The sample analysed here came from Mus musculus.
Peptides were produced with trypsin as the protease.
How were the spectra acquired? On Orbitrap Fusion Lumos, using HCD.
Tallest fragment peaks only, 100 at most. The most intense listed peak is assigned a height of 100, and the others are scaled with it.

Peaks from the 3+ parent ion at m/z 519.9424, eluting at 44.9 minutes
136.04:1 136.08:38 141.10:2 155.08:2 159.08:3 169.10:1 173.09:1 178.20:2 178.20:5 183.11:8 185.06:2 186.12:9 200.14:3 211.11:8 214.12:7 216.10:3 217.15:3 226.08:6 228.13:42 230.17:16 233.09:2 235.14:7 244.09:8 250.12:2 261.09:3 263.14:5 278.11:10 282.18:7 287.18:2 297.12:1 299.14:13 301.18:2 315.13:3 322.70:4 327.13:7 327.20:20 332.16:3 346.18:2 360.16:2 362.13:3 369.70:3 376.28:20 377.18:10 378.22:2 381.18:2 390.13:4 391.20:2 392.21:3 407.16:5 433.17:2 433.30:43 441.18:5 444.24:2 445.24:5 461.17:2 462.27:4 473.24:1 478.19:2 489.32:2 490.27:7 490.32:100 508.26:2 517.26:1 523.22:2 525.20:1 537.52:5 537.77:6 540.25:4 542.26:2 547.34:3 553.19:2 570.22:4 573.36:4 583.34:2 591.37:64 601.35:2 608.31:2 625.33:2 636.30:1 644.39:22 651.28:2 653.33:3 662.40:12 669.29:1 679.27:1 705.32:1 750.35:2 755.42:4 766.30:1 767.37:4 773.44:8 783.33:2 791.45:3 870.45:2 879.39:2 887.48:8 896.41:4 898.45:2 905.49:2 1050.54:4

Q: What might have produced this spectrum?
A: INVYYNEATGGK[TMT6plex] (very high, 99%)

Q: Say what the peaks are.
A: y3+ (490.32); y4+ (591.37); y2+ (433.30); b2+ (228.13); immonium Y (136.08); y5-H2O+ (644.39); b3+ (327.20); y1+ (376.28); whole tag (230.17); internal YY-CO (299.14); y5+ (662.40); internal YN (278.11); internal NVY (377.18); internal NV-CO (186.12); y7-H2O+ (887.48); internal NE (244.09); y6-H2O+ (773.44); b2-NH3+ (211.11); b4+ (490.27); internal VY-CO (235.14); internal NV (214.12); internal YY (327.13); internal NE-H2O (226.08); internal YNE (407.16); internal VY (263.14); internal YYN (441.18); y4-H2O+ (573.36); b6+ (767.37); y8-H2O+ (1050.54); internal NVYY (540.25); b7+ (896.41); a4+ (462.27); y5-H2O++ (322.70); internal YYNE (570.22); a2+ (200.14); y6+ (791.45); internal NEA (315.13); b5+ (653.33); internal TGG (216.10); internal TG (159.08); y2++ (217.15); b6-NH3+ (750.35); y7+ (905.49); y4-H2O++ (287.18); internal AT-H2O (155.08); internal YNEA (478.19); internal YN-CO (250.12); b7-NH3+ (879.39); y7-H2O++ (444.24); a5+ (625.33); internal NEA-H2O (297.12); internal AT (173.09); b4-NH3+ (473.24); b5-NH3+ (636.30)

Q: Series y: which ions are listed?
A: y1, y2, y3, y4, y5, y6 and y7.

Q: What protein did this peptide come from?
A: Tubulin beta-4B chain (Tubb4b, P68372), residues 47 to 58.

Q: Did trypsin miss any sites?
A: Zero.